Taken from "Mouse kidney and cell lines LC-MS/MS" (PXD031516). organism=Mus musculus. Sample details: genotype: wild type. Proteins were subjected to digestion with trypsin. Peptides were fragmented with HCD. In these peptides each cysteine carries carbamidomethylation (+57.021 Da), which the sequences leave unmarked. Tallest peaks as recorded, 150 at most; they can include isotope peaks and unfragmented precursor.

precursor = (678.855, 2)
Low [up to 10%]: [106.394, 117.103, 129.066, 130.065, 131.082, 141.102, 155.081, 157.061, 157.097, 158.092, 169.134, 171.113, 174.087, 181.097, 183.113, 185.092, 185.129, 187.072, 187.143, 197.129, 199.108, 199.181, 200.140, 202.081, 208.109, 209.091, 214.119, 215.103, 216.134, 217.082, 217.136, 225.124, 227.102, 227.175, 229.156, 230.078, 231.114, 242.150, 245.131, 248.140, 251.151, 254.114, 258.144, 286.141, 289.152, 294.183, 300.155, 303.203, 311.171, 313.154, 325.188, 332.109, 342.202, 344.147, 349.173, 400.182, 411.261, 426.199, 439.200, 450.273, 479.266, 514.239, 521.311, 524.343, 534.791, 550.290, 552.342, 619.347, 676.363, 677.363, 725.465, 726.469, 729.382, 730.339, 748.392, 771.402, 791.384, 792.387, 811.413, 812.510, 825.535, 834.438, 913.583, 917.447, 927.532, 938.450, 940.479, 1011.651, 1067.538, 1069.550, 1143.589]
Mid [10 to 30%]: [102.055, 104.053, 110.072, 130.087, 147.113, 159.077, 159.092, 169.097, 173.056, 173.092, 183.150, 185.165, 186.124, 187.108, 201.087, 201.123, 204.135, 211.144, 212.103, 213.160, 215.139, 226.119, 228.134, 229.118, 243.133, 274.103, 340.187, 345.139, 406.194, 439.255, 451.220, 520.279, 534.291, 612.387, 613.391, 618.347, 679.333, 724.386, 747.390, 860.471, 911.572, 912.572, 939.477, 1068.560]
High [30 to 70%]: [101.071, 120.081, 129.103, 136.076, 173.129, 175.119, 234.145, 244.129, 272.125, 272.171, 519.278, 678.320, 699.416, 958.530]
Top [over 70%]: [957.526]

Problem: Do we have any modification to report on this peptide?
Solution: Nope.

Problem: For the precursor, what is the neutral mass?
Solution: Applying (m/z − 1.00728) × 2 yields 1355.695 Da.

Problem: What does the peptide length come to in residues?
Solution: 13 residues in total.

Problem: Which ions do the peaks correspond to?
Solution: 147.113 = y_1, 234.145 = y_2, 349.173 = y_3, 406.194 = y_4, 519.278 = y_5, 618.347 = y_6, 747.390 = y_7, 860.471 = y_8, 957.526 = y_9, 479.266 = y_9++, 173.056 = b_2, 272.125 = b_3, 400.182 = b_4, 129.103 = y_1-H2O, 130.087 = y_1-NH3, 216.134 = y_2-H2O, 729.382 = y_7-H2O, 1068.560 = y_10-NH3, 534.291 = y_10-H2O++, 254.114 = b_3-H2O, 244.129 = a_3, 286.141 = internal LGD, 325.188 = internal VQP, 340.187 = internal PLE, 342.202 = internal LEV, 439.255 = internal PLEV, 552.342 = internal PLEVL, 101.071 = imm(Q), 102.055 = imm(E), 245.131 = a_3 M+1, 520.279 = y_5 M+1, 534.791 = y_10-H2O++ M+1, 619.347 = y_6 M+1, 748.392 = y_7 M+1, 958.530 = y_9 M+1

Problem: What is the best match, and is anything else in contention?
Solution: DGVQPLEVLGDSK
Confidence in the match: confident
Likely interfering peptide: SADAVSVIPVLQR/2 at m/z 677.89, with 159.077 = b_2, 175.119 = y_1, 274.103 = b_3, 345.139 = b_4, 612.387 = y_5, 725.465 = y_6, 911.572 = y_8